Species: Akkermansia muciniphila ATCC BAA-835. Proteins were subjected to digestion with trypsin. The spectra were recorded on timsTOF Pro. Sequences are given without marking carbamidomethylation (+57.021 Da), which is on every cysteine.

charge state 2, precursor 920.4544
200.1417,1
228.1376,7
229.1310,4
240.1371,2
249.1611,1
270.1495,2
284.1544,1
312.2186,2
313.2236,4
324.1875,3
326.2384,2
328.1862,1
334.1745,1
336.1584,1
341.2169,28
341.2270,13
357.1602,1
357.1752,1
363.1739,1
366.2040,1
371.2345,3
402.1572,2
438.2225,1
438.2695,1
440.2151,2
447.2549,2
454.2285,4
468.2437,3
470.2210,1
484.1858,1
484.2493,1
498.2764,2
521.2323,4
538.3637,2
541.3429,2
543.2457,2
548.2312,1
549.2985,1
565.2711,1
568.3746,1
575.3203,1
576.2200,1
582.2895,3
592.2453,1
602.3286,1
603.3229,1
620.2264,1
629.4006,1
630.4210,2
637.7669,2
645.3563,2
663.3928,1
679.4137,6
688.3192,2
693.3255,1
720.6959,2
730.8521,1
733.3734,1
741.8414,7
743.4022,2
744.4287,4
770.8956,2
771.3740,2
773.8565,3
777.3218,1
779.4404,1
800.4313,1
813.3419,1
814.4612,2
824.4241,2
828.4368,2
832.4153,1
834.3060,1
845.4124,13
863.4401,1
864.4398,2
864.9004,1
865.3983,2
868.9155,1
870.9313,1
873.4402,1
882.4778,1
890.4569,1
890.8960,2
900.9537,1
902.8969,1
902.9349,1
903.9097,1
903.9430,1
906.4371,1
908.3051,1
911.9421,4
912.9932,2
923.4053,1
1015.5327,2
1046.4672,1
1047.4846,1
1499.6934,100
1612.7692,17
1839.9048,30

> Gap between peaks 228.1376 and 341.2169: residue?
Gap of 113.0793 observed, consistent with residue mass 113.0841 for leucine or isoleucine (L/I).

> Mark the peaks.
{"a2": 200.14, "b2": 228.14, "a3": 313.22, "b3-NH3": 324.19, "b3": 341.22, "internal QID": 357.18, "internal TENG": 402.16, "b4": 438.27, "internal PQID": 454.23, "y4": 468.24, "b5-NH3": 549.30, "y5-NH3": 565.27, "y5": 582.29, "b6": 679.41, "y6-H2O": 693.33, "y13-NH3^2": 741.84, "y15^2": 863.44, "b8-NH3": 864.44, "parent-NH3^2": 911.94, "y9": 1046.47, "y13": 1499.69, "y14": 1612.77, "parent": 1839.90}

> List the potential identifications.
NLLPQIDSFTENGYTK
Confidence in the match: 0.99

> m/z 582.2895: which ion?
The m/z 582.2895 peak is y5, meaning the last 5 residues (NGYTK), charge 1+.